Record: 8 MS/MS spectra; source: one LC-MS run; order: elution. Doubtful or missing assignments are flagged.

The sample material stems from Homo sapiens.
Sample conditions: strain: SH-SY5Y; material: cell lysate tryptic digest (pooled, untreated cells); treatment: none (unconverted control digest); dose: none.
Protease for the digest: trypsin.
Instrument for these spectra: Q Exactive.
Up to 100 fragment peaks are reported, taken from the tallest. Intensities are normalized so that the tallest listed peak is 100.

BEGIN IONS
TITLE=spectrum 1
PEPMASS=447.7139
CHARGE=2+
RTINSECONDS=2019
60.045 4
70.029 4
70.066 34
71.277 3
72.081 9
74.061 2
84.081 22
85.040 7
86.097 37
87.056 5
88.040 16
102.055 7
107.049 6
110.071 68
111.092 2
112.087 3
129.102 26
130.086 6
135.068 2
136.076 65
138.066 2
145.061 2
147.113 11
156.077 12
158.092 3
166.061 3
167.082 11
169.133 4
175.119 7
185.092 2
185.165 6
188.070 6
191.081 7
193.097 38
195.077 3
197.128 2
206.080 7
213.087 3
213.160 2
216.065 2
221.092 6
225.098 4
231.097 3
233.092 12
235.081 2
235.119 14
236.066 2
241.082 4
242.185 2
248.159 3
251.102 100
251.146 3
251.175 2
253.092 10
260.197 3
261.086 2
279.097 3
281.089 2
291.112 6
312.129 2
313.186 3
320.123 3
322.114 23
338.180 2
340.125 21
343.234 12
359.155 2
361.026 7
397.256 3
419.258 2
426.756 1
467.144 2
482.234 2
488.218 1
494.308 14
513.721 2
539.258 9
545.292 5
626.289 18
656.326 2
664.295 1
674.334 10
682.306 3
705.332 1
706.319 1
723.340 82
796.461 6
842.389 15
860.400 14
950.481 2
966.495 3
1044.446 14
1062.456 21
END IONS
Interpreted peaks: 147.113 y1, 343.234 y3, 545.292 y5, 674.334 y6, 221.092 b2, 129.102 y1-H2O, 130.086 y1-NH3, 656.326 y6-H2O, 193.097 a2, 60.045 S immonium, 70.066 P immonium, 72.081 V immonium, 84.081 K-NH3 immonium, 88.040 D immonium, 102.055 E immonium, 136.076 Y immonium
Possible sequences:
* GYESDPVK	very low
Probable second peptide in the scan: DYSDHPSGGSYR/3 at m/z 447.52, with 175.119 y1, 279.097 b2, 338.180 y2, 482.234 y4, 539.258 y5, 626.289 y6, 723.340 y7, 860.400 y8, 1062.456 y10

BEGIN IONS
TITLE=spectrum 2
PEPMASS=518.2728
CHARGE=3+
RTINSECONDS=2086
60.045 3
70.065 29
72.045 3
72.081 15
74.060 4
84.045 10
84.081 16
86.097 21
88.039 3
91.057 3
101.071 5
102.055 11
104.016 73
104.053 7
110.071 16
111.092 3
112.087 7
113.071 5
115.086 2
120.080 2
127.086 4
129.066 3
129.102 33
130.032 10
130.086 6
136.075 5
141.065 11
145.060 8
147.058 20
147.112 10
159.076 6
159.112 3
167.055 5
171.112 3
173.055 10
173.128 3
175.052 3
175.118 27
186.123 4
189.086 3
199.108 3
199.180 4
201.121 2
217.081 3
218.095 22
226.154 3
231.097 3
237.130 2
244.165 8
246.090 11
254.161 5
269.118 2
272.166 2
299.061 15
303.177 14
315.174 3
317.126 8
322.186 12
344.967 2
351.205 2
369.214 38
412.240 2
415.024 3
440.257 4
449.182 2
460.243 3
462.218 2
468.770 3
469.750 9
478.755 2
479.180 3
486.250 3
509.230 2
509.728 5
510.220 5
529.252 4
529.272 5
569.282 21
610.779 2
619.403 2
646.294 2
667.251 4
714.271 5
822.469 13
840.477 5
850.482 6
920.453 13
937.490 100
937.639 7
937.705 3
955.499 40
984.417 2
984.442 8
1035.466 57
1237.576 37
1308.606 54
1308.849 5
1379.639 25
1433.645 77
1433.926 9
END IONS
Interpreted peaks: no ion series assigned
Possible sequences: unidentified

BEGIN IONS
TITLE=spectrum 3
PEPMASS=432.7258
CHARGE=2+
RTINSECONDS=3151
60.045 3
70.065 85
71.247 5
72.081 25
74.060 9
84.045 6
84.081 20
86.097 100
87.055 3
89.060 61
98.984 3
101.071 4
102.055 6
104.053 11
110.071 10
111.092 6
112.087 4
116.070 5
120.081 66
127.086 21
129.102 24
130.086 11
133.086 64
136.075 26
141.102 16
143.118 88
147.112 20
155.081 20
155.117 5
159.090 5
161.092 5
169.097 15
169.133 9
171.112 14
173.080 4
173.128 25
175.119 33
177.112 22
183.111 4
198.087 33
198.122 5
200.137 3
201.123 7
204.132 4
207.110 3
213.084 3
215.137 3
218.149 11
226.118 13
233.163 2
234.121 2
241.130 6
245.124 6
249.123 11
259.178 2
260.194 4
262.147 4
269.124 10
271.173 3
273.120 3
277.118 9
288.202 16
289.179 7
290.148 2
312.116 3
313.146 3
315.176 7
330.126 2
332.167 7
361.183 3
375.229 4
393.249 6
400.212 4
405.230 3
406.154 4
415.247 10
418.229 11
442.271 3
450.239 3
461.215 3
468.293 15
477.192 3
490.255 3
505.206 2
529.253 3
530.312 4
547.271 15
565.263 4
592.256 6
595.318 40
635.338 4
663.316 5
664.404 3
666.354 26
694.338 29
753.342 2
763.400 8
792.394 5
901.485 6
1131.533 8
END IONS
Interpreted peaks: 147.112 y1, 218.149 y2, 418.229 y4, 547.271 y5, 694.338 y6, 171.112 b2, 129.102 y1-H2O, 130.086 y1-NH3, 200.137 y2-H2O, 201.123 y2-NH3, 143.118 a2, 312.116 EEA-H2O internal, 330.126 EEA internal, 84.045 E-H2O immonium, 84.081 K-NH3 immonium, 86.097 L/I immonium, 102.055 E immonium, 120.081 F immonium
Possible sequences:
* GLFEEAAK	medium

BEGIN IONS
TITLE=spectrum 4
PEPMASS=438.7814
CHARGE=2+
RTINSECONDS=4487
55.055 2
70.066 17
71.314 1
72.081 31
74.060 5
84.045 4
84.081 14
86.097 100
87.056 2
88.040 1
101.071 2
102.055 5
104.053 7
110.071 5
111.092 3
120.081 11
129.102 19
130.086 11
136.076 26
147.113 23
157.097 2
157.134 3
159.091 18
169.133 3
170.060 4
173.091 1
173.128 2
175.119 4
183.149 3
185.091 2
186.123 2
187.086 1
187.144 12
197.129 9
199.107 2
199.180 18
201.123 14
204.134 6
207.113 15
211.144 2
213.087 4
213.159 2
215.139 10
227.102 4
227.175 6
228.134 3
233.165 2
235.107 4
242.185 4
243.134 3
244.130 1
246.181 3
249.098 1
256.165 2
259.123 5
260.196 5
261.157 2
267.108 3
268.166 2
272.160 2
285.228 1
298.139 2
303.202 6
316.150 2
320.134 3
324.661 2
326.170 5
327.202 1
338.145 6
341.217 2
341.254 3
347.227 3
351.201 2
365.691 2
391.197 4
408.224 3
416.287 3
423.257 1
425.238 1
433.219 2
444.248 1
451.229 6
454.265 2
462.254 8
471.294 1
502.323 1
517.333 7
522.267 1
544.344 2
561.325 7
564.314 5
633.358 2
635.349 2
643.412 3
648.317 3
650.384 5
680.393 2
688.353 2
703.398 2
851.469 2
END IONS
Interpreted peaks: 147.113 y1, 260.196 y2, 423.257 y3, 650.384 y5, 227.175 b2, 341.217 b3, 129.102 y1-H2O, 130.086 y1-NH3, 633.358 y5-NH3, 199.180 a2, 391.197 NLY internal, 84.081 K-NH3 immonium, 86.097 L/I immonium, 87.056 N immonium, 136.076 Y immonium
Possible sequences:
* LLNLYIK	low
Probable second peptide in the scan: LKVPEWVDTVK/3 at m/z 438.59, with 242.185 b2, 246.181 y2, 341.254 b3, 347.227 y3, 462.254 y4, 561.325 y5

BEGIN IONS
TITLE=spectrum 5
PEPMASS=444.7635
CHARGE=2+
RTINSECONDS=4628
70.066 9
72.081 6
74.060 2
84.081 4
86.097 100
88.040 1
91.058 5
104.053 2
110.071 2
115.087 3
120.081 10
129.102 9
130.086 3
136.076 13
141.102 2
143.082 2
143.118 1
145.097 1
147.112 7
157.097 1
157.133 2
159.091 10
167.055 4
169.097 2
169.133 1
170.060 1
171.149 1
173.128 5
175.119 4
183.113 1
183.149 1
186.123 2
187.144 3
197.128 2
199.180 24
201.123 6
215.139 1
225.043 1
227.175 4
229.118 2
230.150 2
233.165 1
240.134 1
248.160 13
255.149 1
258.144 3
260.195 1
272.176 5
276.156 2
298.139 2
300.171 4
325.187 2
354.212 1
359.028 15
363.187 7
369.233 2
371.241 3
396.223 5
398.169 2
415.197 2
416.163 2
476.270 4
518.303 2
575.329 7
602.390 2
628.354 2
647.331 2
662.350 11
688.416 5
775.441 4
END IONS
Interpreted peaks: 147.112 y1, 248.160 y2, 363.187 y3, 476.270 y4, 662.350 y5, 775.441 y6, 227.175 b2, 129.102 y1-H2O, 130.086 y1-NH3, 230.150 y2-H2O, 199.180 a2, 201.123 ID-CO internal, 229.118 ID internal, 272.176 LW-CO internal, 300.171 LW internal, 415.197 WID internal, 74.060 T immonium, 84.081 K-NH3 immonium, 86.097 L/I immonium, 88.040 D immonium, 159.091 W immonium
Possible sequences:
* LLWIDTK	fairly high
Elemental formula: C43H69N9O11 | Error: +0.9 ppm | Cleavages seen: 6 of 6 | Protein: Mitochondrial proton/calcium exchanger protein (LETM1, O95202) | Taxon: Homo sapiens

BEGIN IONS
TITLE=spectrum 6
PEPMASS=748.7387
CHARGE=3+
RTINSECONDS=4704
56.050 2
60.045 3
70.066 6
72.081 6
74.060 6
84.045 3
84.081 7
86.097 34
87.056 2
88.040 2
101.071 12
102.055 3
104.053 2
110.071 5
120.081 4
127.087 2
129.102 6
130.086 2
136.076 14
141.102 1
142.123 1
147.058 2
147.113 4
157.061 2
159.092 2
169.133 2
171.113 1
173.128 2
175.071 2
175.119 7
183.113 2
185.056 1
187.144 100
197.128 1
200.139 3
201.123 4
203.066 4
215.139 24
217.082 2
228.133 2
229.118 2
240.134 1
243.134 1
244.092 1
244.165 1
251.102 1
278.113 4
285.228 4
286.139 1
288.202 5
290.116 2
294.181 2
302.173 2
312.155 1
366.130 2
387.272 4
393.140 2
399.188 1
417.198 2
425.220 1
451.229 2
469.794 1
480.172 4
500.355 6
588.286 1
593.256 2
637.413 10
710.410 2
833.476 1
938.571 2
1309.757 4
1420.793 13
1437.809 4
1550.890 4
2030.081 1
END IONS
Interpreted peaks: no ion series assigned
Possible sequences: unassigned

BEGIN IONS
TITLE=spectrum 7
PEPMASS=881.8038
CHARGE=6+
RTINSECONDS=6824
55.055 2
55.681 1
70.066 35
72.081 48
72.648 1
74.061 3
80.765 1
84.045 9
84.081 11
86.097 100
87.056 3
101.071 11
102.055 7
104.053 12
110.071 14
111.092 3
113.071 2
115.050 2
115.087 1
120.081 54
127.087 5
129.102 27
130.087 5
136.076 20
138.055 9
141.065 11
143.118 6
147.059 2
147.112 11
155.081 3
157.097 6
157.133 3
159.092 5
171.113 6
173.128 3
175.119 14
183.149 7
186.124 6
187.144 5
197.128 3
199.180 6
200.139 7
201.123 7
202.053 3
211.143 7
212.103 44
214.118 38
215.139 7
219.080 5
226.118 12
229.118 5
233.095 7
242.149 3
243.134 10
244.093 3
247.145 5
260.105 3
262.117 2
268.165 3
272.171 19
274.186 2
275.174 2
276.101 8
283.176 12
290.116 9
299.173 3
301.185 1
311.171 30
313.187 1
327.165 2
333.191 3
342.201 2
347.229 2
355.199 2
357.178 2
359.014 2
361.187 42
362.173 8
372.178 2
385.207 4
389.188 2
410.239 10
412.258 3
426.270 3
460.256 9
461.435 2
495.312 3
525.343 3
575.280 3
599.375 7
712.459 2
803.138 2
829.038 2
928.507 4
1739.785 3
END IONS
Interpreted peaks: no ion series assigned
Possible sequences: unknown

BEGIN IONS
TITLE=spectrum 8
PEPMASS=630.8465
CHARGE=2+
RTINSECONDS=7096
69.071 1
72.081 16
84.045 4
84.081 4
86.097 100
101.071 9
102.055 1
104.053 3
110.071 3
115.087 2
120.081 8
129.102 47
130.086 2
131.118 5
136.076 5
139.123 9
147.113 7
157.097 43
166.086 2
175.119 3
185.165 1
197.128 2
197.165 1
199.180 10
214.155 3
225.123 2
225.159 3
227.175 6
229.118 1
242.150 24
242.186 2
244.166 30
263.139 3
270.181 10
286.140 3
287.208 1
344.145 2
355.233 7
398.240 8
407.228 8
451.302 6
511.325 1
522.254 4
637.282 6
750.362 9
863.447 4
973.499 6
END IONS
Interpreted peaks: no ion series assigned
Possible sequences: unassigned